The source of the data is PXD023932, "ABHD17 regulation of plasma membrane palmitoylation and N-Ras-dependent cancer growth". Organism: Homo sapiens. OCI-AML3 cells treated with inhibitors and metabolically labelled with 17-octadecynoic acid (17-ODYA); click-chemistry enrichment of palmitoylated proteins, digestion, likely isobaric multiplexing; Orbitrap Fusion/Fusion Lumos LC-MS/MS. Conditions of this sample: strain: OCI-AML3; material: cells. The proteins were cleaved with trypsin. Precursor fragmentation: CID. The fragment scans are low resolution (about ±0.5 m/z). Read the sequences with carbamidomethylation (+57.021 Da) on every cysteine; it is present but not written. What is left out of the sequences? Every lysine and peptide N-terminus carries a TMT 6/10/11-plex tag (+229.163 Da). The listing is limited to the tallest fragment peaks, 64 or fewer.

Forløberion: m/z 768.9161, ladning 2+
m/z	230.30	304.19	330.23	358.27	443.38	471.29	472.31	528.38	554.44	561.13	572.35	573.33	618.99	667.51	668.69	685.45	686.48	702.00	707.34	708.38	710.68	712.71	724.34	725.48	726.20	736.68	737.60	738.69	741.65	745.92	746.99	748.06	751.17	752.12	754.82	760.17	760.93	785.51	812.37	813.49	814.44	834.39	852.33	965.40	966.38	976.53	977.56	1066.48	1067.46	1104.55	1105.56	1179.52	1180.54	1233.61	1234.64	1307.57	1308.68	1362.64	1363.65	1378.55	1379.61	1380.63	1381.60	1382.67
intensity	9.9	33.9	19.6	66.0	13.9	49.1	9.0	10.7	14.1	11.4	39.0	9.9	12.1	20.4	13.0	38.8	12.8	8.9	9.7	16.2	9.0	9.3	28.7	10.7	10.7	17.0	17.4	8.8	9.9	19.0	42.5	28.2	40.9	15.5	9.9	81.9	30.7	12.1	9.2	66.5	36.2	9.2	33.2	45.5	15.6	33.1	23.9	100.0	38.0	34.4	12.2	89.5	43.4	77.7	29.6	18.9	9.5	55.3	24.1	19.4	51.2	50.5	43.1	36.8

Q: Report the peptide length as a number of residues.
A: A total of 10 residues.

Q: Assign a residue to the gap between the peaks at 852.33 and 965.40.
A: Gap 113.07: leucine or isoleucine (L/I), residue mass 113.08.

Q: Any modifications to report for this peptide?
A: Nope.

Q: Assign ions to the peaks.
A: {"y_2": 304.19, "a_1": 330.23, "b_1": 358.27, "a_2": 443.38, "b_2": 471.29, "b_2 isotope": 472.31, "b_3-H2O": 554.44, "y_4": 561.13, "b_3": 572.35, "b_3 isotope": 573.33, "b_4-H2O": 667.51, "b_4": 685.45, "b_4 isotope": 686.48, "y_5-NH3": 707.34, "y_5": 724.34, "y_5 isotope": 725.48, "p-H2O++": 760.17, "a_5": 785.51, "b_5": 813.49, "b_5 isotope": 814.44, "y_6-H2O": 834.39, "y_6": 852.33, "y_7": 965.40, "y_7 isotope": 966.38, "b_6": 976.53, "b_6 isotope": 977.56, "y_8": 1066.48, "y_8 isotope": 1067.46, "b_7": 1104.55, "b_7 isotope": 1105.56, "y_9": 1179.52, "y_9 isotope": 1180.54, "b_8": 1233.61, "b_8 isotope": 1234.64, "b_9": 1362.64, "b_9 isotope": 1363.65}

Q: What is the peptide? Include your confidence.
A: QLTIQYQEER - almost certain

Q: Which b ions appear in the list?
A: b1, b2, b3, b4, b5, b6, b7, b8 and b9.

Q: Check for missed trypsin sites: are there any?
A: Zero missed sites.

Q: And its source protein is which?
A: Tyrosine-protein phosphatase non-receptor type 7 (PTPN7, P35236), residues 235 to 244.